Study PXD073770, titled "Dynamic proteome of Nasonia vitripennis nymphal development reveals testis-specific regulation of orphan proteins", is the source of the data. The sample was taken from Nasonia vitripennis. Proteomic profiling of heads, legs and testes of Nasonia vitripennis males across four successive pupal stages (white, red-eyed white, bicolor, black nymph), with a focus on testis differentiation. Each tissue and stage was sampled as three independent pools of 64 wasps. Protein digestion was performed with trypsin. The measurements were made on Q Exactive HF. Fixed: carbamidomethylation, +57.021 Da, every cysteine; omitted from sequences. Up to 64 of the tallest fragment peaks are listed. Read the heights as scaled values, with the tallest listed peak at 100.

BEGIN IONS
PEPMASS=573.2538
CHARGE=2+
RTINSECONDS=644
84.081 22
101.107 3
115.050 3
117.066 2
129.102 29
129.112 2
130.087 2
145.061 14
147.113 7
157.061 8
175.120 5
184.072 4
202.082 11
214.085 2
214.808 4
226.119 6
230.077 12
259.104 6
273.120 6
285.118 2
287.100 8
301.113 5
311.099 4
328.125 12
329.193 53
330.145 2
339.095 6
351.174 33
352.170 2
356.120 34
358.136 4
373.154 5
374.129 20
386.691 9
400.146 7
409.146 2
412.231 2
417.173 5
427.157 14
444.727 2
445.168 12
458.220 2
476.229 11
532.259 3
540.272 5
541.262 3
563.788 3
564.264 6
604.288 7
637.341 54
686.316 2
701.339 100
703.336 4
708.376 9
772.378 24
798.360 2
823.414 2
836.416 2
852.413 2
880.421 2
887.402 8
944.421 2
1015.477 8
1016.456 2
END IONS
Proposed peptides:
1. SGGGDAPQM[Oxidation]PGR [0.99]
Mods: oxidation on M9
Elemental formula: C44H72N16O18S
Share of listed intensity explained: 74%
Measured neutral mass: 1144.493 Da
Order not fixed by the main ion series: S1-G2, P10-G11
Peak annotations: 175.12 y1, 329.19 y3, 476.23 y4, 604.29 y5, 701.34 y6, 351.17 y6(2+), 772.38 y7, 386.69 y7(2+), 887.40 y8, 944.42 y9, 145.06 b2, 202.08 b3, 259.10 b4, 374.13 b5, 445.17 b6, 412.23 y4-CH4SO, 458.22 y4-H2O, 637.34 y6-CH4SO, 708.38 y7-CH4SO, 880.42 y9-CH4SO, 184.07 b3-H2O, 356.12 b5-H2O, 427.16 b6-H2O, 117.07 a2, 417.17 a6, 115.05 int GG, 226.12 int PQ, 230.08 int GGD, 287.10 int GGGD, 301.11 int GGDA, 373.15 int PQM[Oxidation], 129.11 imm. R